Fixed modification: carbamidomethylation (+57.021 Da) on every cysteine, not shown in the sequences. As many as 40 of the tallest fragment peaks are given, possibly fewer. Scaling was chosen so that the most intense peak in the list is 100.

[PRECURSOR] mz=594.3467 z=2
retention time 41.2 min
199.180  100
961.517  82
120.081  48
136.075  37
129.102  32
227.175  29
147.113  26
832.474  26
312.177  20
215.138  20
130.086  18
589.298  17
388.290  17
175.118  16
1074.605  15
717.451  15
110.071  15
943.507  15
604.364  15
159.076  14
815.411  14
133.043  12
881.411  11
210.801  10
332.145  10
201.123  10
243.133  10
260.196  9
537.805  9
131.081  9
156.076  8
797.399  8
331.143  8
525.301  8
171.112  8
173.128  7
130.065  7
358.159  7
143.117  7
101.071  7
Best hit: IIEDLTDKLK - 99%
Formula: C53H94N12O18 | Monoisotopic mass: 1186.6809 Da | Precursor error: -1.7 ppm | Intensity explained: 59% | Cleavages seen: 8 of 9 | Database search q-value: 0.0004 | Protein: GRIP and coiled-coil domain-containing protein 2-like (LOC116301995, A0A6P8IJG5) | Measured neutral mass: 1186.679 Da | Stretches of unproven order: T6-D7
Explained peaks: [(129.102, "y_1-H2O"), (130.086, "y_1-NH3"), (147.113, "y_1"), (199.180, "a_2"), (215.138, "int. LT"), (227.175, "b_2"), (243.133, "int. IE"), (260.196, "y_2"), (358.159, "int. IED"), (388.290, "y_3"), (537.805, "y_9++"), (604.364, "y_5"), (717.451, "y_6"), (832.474, "y_7"), (943.507, "y_8-H2O"), (961.517, "y_8"), (1074.605, "y_9")]

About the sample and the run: The origin of the sample is Actinia fragacea. Enzyme used for proteolysis: trypsin. The instrument in this experiment was Q Exactive HF.